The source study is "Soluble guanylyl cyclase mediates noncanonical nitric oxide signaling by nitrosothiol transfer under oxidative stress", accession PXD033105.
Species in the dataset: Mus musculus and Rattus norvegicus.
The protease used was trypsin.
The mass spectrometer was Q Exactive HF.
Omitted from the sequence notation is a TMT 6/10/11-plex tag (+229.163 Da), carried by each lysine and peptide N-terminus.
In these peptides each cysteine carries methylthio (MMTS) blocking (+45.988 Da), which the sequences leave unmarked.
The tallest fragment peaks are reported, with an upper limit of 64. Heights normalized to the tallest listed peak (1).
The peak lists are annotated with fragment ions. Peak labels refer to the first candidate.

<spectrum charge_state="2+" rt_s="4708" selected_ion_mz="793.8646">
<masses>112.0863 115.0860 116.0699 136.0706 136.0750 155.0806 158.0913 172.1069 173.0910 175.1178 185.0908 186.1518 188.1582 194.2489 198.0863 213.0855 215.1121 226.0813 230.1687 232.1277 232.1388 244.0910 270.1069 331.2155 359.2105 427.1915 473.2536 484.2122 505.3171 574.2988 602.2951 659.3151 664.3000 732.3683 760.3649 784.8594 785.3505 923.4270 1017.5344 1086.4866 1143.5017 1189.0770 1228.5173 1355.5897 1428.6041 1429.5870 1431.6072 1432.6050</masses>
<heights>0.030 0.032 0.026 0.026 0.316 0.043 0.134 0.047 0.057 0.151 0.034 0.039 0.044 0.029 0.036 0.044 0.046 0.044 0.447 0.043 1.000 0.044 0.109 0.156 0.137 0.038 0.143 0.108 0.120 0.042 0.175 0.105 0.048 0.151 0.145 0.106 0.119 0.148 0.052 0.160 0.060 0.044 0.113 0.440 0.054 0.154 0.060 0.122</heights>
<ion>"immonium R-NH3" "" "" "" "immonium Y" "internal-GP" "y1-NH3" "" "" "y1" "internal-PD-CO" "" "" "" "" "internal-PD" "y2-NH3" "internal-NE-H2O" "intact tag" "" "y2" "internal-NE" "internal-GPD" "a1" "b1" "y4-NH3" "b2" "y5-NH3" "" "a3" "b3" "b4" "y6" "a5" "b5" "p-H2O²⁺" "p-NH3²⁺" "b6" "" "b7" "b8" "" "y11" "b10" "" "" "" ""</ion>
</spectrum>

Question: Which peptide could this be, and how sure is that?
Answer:
#1 ENEGTYYGPDGR - high, 99%

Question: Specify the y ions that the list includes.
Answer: y1, y2, y6 and y11.

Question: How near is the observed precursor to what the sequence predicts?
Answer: Compared with the calculated m/z (793.8679), the error amounts to -4.1 ppm.

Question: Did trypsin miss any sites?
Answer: It has none.

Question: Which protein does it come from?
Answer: Ceruloplasmin (Cp, P13635, Rattus norvegicus), residues 484 to 495.